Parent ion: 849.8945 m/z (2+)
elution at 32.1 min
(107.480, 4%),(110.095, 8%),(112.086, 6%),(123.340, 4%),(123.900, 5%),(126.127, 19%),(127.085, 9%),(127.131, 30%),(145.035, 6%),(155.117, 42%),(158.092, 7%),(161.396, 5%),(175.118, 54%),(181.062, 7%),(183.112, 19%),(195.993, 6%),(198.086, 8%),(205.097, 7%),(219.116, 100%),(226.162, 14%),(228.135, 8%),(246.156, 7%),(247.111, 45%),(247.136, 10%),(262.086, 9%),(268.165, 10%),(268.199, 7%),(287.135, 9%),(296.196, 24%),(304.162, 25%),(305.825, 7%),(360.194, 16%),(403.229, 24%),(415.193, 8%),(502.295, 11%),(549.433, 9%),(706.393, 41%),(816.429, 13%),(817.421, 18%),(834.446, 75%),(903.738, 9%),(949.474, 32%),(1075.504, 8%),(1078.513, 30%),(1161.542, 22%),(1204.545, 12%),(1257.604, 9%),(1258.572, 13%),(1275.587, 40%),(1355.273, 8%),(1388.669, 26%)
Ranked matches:
1. M[Oxidation]VLNM[Oxidation]EDQGFVVER (confidence 99%)
Modified residues: oxidation on M1 and oxidation on M5 | Chemical formula: C71H115N19O25S2 | Monoisotopic mass: 1697.7753 Da | Backbone bonds with an ion: 10 of 13 | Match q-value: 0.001 | Measured neutral mass: 1697.774 Da
Peak identities:
| m/z | ion |
|---|---|
| 112.086 | R-NH3 immonium |
| 158.092 | y1-NH3 |
| 175.118 | y1 |
| 183.112 | b2-CH4SO |
| 205.097 | GF internal |
| 219.116 | a2 |
| 228.135 | LN internal |
| 247.111 | b2 |
| 262.086 | NM[Oxidation] internal |
| 287.135 | y2-NH3 |
| 296.196 | b3-CH4SO |
| 304.162 | y2 |
| 360.194 | b3 |
| 403.229 | y3 |
| 502.295 | y4 |
| 706.393 | y6 |
| 816.429 | y7-H2O |
| 817.421 | y7-NH3 |
| 834.446 | y7 |
| 949.474 | y8 |
| 1078.513 | y9 |
| 1275.587 | y11-CH4SO |
| 1388.669 | y12-CH4SO |

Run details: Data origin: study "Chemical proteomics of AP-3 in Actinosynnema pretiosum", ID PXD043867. This sample is of Actinosynnema pretiosum origin. Recorded for this sample: strain: ATCC 31280; material: mycelium cell lysate; genotype: wild type; extract: photoaffinity probe pull-down, streptavidin enrichment; tmt mix: dead-YNE control probe (126) and QG-YNE AP-3 probe (127). Cleaved with trypsin. These are HCD spectra acquired on Orbitrap Fusion Lumos.